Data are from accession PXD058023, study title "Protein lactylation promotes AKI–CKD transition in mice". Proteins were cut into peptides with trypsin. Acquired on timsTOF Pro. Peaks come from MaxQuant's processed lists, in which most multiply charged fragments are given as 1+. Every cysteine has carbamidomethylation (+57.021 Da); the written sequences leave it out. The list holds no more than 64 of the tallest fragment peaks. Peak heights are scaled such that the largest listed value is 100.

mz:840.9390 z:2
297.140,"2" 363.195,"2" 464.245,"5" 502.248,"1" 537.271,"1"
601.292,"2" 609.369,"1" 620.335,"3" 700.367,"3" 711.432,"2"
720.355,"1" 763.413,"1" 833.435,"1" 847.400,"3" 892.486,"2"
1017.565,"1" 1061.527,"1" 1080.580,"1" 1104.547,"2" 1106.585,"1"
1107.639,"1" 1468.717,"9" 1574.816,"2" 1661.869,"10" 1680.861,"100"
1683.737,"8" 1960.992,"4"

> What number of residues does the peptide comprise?
The peptide is 14 residues long.

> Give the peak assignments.
y3 at 363.195, y4 at 464.245, y6 at 620.335, y9 at 1080.580, y12 at 1468.717, b5 at 601.292, b6 at 700.367, b7 at 847.400, b8 at 1061.527, precursor at 1680.861

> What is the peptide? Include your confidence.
{"LVVECVM(+15.99)K(+86.04)GVTSTR": 0.90}